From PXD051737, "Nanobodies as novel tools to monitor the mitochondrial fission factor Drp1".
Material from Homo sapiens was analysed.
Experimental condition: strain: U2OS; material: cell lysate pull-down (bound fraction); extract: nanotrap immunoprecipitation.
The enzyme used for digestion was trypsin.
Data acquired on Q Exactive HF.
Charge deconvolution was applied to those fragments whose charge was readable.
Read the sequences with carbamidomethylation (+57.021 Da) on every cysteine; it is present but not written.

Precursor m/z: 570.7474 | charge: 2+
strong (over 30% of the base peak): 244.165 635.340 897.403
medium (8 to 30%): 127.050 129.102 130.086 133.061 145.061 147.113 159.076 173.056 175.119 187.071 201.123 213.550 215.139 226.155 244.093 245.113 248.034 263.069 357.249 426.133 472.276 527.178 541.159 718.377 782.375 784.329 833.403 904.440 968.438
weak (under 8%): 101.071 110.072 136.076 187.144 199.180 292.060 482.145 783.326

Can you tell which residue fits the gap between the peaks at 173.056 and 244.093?
Observed difference: 71.037. Matching residue: alanine (A). Residue mass: 71.037.

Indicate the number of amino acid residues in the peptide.
Length: 10 residues.

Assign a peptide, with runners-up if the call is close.
GDADM[Oxidation]YDLPK
Posterior probability: 0.99

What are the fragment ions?
129.102 -> y1-H2O; 130.086 -> y1-NH3; 136.076 -> immonium Y; 145.061 -> a2; 147.113 -> y1; 159.076 -> internal DA-CO; 173.056 -> b2; 187.071 -> internal DA; 226.155 -> y2-H2O; 244.093 -> b3; 244.165 -> y2; 263.069 -> internal DM[Oxidation]; 357.249 -> y3; 426.133 -> internal DM[Oxidation]Y; 472.276 -> y4; 541.159 -> internal DM[Oxidation]YD; 635.340 -> y5; 718.377 -> y6-CH4SO; 782.375 -> y6; 833.403 -> y7-CH4SO; 897.403 -> y7; 904.440 -> y8-CH4SO; 968.438 -> y8

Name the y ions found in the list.
y1, y2, y3, y4, y5, y6, y7 and y8.